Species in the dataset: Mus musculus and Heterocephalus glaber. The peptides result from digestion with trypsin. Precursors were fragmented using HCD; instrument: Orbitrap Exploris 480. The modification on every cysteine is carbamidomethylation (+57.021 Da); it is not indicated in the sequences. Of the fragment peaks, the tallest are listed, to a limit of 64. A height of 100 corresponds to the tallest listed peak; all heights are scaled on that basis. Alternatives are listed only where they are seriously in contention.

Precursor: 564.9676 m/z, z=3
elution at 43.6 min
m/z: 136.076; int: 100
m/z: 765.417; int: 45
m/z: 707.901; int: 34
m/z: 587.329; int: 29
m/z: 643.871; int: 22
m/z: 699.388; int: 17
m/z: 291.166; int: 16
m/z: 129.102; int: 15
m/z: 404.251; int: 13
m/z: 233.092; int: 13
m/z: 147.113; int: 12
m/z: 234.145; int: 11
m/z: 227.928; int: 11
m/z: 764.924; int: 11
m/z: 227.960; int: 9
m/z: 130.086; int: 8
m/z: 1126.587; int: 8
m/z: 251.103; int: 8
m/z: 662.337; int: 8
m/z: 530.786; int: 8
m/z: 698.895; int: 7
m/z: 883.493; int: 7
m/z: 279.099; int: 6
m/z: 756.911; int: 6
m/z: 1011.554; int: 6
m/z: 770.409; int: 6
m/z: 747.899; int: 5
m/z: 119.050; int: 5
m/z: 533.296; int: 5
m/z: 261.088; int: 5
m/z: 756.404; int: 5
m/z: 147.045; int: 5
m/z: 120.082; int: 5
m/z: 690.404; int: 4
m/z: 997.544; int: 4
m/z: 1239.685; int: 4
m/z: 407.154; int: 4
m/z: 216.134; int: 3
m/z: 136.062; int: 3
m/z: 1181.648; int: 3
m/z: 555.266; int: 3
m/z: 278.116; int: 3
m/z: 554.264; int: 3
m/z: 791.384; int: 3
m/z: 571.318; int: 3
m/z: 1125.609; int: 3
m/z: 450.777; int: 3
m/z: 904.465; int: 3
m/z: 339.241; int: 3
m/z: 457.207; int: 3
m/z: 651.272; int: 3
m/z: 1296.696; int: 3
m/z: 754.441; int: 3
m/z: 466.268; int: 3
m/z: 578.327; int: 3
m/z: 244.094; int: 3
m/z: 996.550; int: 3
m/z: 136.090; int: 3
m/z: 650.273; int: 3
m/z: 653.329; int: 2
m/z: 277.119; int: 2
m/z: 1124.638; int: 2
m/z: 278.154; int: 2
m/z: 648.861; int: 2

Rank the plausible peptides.
YN[Deamidated]QILRIEEELGSK, 95%

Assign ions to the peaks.
129.10 y1-H2O
130.09 y1-NH3
136.08 Imm-Y
147.11 y1
216.13 y2-H2O
234.15 y2
244.09 int(N[Deamidated]Q)
251.10 a2
261.09 b2-H2O
279.10 b2
291.17 y3
404.25 y4
407.15 b3
530.79 y9²⁺
533.30 y5
578.33 y10-H2O²⁺
587.33 y10²⁺
643.87 y11²⁺
662.34 y6
698.90 y12-H2O²⁺
699.39 y12-NH3²⁺
707.90 y12²⁺
756.40 y13-H2O²⁺
756.91 y13-H2O²⁺ M+1
765.42 y13²⁺
791.38 y7
904.47 y8